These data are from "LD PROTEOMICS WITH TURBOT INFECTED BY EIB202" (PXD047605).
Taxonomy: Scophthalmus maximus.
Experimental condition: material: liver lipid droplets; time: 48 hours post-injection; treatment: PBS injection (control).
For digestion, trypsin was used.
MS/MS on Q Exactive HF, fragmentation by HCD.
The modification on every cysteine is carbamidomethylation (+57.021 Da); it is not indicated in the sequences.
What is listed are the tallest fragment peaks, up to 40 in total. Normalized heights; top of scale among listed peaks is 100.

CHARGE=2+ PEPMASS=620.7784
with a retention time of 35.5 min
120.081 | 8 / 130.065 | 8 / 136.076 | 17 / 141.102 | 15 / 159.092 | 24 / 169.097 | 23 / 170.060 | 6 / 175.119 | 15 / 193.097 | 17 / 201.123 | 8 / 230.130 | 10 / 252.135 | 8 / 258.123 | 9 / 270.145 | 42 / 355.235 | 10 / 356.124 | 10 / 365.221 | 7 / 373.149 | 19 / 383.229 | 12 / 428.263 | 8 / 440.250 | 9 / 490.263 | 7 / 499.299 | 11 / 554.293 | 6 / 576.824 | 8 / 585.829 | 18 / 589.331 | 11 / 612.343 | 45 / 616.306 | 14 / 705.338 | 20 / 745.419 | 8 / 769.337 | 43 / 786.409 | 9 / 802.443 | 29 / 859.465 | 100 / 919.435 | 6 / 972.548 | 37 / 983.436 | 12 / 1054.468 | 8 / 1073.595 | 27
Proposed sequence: WADVPFM(ox)CAK
Probability: 0.90
Molecular formula: C56H81N13O15S2
Explained intensity: 24%
Bonds covered: 4 of 9
Observed mass: 1239.542 Da
Order not shown by the fragments: P5-K10
Fragment assignments: 120.081 immonium F, 159.092 immonium W, 201.123 y2-NH3, 230.130 a2, 258.123 b2, 373.149 b3, 705.338 y6-CH4SO, 769.337 y6, 919.435 y8-CH4SO, 983.436 y8, 1054.468 y9